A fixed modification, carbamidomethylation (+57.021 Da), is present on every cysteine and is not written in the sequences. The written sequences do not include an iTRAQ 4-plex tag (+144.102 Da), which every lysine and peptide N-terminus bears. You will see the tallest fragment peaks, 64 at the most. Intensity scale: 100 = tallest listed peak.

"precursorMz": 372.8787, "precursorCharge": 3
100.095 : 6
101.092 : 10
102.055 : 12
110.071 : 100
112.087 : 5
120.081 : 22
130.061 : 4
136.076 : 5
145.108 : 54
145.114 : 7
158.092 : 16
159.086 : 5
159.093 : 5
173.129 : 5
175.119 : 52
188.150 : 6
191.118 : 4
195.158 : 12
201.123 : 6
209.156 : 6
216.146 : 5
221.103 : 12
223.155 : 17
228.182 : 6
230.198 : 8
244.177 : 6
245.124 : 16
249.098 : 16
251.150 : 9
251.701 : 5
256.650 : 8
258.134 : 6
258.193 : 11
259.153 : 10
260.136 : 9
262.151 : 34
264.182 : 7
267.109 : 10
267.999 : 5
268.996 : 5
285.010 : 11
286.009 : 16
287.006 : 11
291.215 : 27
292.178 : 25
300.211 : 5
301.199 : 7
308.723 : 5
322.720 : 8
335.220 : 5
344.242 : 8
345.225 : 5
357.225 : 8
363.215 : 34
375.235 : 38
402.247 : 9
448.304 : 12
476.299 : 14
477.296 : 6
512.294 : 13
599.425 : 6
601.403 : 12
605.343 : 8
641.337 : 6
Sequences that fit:
#1 FAIEHISR: high, 99%
Chemical formula: C48[13C]3H81N14[15N]O13
Theoretical neutral mass: 1115.6209 Da
Error: -6.0 ppm
Explained intensity: 65%
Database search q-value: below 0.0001
Precursor neutral mass: 1115.614 Da
Order not shown by the fragments: none
Peak labels: 102.055 E immonium; 110.071 H immonium; 112.087 R-NH3 immonium; 120.081 F immonium; 145.108 whole tag; 158.092 y1-NH3; 173.129 int(IS-CO); 175.119 y1; 201.123 int(IS); 223.155 int(HI-CO); 245.124 y2-NH3; 249.098 int(EH-H2O); 251.150 int(HI); 256.650 y4²⁺; 262.151 y2; 264.182 a1; 267.109 int(EH); 292.178 b1; 335.220 a2; 357.225 y3-H2O; 363.215 b2; 375.235 y3; 448.304 a3; 476.299 b3; 512.294 y4; 605.343 b4; 641.337 y5

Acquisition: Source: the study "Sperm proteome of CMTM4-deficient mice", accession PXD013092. The sample under study is from Mus musculus. The peptides come from proteins digested with trypsin. Instrument used: Q Exactive.